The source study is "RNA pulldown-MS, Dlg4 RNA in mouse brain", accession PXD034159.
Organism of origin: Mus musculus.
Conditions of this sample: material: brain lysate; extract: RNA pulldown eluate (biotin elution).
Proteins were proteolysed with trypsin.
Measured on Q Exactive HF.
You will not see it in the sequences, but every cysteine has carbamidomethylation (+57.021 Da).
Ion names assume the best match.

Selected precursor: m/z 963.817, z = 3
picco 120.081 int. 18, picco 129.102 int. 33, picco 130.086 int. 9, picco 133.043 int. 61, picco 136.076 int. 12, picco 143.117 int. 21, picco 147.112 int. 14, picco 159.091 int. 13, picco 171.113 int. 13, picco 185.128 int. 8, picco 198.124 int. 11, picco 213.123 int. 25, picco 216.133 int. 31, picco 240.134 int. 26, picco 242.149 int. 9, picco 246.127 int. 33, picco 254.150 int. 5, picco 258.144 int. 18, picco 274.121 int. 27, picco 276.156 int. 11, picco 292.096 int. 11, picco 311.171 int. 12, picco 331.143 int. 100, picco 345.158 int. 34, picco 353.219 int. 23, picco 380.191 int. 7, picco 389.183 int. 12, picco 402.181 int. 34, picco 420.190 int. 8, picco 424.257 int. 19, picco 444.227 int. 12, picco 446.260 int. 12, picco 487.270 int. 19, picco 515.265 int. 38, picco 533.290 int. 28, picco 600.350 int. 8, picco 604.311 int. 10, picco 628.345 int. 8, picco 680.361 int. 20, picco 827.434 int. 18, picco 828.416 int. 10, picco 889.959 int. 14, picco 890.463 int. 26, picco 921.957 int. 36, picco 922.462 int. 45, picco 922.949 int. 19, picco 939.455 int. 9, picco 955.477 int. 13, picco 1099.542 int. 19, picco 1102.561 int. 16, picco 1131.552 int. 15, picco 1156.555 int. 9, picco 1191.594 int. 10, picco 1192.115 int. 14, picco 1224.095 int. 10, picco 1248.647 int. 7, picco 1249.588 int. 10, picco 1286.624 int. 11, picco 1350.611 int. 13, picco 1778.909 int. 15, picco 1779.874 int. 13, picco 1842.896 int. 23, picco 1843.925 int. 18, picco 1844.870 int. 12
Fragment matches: y1 147.112; y2 276.156; y4 446.260; y5 533.290; y6 680.361; y7 827.434; y8 955.477; y9 1102.561; y10 1249.588; y16 1842.896; y16^2 921.957; y20^2 1131.552; b2 171.113; b3 331.143; b4 444.227; b5 515.265; b6 628.345; y1-H2O 129.102; y1-NH3 130.086; y2-H2O 258.144; y16-CH4SO 1778.909; y16-CH4SO^2 889.959; a2 143.117; a5 487.270; a6 600.350; int ALG 242.149; int GM[Oxidation]S 292.096; int CIA 345.158; int PPAN 380.191; int ALGM[Oxidation] 389.183; int GM[Oxidation]SK 420.190; F immonium 120.081; C(cam) immonium 133.043; y16-CH4SO^2 M+1 890.463; y16^2 M+1 922.462
Shortlist:
  GICIALGM[Oxidation]SKPPANITM[Oxidation]FQFFSGIEK (firm, 99%)
Chemical formula: C130H205N31O37S3
Backbone bonds with an ion: 15 of 25
Species: Mus musculus